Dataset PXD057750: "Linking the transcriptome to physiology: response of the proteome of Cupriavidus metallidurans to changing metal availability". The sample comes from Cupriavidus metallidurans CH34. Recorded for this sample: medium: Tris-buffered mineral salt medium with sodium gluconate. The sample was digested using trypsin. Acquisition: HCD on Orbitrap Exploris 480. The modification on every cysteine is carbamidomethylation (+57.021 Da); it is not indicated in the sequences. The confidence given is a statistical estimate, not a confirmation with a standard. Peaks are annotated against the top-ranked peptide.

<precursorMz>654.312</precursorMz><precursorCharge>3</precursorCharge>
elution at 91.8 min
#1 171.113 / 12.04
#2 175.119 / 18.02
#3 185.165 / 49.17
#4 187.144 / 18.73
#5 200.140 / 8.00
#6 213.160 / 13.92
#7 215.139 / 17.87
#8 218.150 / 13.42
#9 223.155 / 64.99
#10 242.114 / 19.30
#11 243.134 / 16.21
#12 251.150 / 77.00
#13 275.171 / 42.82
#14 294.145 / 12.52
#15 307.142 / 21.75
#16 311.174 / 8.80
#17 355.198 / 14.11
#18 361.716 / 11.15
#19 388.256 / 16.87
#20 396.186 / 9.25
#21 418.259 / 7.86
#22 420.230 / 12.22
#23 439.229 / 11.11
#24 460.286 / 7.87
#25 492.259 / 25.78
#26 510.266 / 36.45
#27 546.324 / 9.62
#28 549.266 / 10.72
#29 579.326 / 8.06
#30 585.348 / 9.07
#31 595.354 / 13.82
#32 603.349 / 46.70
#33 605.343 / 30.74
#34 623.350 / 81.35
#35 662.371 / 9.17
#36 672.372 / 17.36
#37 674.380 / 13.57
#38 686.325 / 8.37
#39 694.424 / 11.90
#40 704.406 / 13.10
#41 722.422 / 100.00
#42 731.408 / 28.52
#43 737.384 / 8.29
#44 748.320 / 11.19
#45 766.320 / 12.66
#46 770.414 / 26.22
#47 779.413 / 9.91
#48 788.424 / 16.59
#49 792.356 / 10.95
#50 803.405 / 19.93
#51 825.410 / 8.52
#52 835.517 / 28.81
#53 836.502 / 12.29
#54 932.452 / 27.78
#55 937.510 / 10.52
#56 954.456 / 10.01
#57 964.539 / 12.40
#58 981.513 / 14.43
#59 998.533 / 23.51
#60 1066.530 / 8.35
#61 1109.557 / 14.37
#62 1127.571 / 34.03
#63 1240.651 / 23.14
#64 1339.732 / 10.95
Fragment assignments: y2 (307.142), y3 (420.230), y4 (549.266), b6 (766.320), y6 (825.410), y7 (954.456)
Likeliest peptide: KEEEYSIQEYLEICK
Estimated probability: 90%
Modified residues: only the fixed ones | Elemental formula: C86H133N19O31S | Share of listed intensity explained: 6% | Bonds covered: 6 of 14 | Protein match: Serine protein kinase (yeaG, Q1LGF4) | Position in protein: 15-29 | Taxon: Cupriavidus metallidurans | Measured neutral mass: 1959.914 Da | Order not fixed by the main ion series: K1-S6, I7-Q8, Y10-L11, C14-K15